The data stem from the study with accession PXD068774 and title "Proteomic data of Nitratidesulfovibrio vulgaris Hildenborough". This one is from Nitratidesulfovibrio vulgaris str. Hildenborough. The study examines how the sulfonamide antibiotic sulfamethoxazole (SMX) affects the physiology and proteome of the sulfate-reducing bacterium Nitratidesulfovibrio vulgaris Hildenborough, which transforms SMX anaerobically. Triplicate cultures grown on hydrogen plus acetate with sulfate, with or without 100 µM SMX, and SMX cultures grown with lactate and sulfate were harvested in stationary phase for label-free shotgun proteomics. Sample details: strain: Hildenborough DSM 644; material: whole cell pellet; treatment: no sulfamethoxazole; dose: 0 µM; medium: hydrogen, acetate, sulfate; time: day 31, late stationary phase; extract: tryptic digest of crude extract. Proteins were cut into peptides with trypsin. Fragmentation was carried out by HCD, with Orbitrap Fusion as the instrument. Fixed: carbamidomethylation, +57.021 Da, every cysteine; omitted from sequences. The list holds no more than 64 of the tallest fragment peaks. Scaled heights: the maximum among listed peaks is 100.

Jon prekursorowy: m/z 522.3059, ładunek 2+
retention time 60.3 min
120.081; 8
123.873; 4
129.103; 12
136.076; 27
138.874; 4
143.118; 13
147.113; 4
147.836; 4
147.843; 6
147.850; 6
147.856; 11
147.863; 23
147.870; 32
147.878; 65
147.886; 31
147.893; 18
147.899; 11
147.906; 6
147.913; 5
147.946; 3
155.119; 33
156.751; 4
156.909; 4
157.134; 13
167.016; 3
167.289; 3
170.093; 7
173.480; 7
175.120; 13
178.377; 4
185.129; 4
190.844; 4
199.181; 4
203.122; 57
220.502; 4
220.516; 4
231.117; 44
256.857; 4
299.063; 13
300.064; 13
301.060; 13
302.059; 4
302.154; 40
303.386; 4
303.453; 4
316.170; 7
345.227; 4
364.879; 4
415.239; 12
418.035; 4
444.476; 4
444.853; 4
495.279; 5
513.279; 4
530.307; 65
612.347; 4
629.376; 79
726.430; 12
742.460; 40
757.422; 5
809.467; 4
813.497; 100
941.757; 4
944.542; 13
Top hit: VMALVGQIGR, probability 99%
PTMs: none
Matched intensity: 51%
Bond coverage: 7 of 9
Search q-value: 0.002
From protein: Large ribosomal subunit protein uL1 (rplA, Q727D0)
Location: 120-129
Organism: Nitratidesulfovibrio vulgaris
Order not shown by the fragments: G6-Q7, I8-G9
Matched peaks:
813.497  y8
629.376  y6
530.307  y5
203.122  a2
231.117  b2
302.154  b3
742.460  y7
157.134  internal-AL-CO
175.120  y1
944.542  y9
415.239  b4
316.170  internal-MAL
345.227  y3
513.279  y5-NH3
185.129  internal-AL
612.347  y6-NH3